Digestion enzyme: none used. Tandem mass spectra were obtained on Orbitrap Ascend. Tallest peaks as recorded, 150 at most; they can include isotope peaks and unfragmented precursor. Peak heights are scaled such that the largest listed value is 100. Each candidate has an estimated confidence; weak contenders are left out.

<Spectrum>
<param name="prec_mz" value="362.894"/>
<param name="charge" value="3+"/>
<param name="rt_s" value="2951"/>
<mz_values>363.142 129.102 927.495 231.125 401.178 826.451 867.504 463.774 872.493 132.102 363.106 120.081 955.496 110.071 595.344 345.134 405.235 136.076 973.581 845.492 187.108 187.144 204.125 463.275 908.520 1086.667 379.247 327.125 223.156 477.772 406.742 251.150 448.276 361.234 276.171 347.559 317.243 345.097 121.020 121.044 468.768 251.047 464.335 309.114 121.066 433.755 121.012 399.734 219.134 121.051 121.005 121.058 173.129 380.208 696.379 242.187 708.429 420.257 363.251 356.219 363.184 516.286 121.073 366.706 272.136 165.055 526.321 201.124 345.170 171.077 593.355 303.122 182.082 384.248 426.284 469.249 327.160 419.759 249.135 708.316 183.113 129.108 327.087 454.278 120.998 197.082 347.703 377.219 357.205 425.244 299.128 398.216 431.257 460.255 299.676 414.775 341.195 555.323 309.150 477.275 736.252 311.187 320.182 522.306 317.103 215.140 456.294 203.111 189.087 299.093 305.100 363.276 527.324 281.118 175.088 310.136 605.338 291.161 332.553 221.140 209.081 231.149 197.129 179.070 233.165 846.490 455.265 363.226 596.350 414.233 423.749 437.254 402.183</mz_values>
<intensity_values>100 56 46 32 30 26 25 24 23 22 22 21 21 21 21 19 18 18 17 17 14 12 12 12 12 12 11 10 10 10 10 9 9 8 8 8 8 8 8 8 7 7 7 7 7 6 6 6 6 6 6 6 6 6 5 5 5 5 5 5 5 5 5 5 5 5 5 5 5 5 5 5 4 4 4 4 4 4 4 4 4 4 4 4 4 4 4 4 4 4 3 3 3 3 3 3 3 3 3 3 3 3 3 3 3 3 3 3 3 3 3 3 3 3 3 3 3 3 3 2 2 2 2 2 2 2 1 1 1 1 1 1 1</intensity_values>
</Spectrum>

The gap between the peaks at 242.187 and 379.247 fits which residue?
The distance between the peaks is 137.060, which fits the residue mass of histidine (H), 137.059.

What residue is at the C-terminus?
Leucine or isoleucine (L/I).

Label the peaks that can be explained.
110.071: immonium H
120.081: immonium F
132.102: y1
201.124: y2-H2O
219.134: y2
242.187: b2
320.182: y3
361.234: b3-H2O
379.247: b3
384.248: b6²⁺
448.276: y4
595.344: y5
596.350: y5 isotope
708.429: y6
845.492: y7
846.490: y7 isotope
973.581: y8
1086.667: p

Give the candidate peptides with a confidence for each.
LKHIFKTSL (firm, 99%)

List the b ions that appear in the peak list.
b2, b3 and b6.

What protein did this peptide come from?
Kinesin-like protein KIF11 (KIF11, P52732), residues 654 to 662.

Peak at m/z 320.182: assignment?
That's y3 at m/z 320.182, in other words the last 3 residues (TSL), charge 1+.

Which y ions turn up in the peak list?
y1, y2, y3, y4, y5, y6, y7 and y8.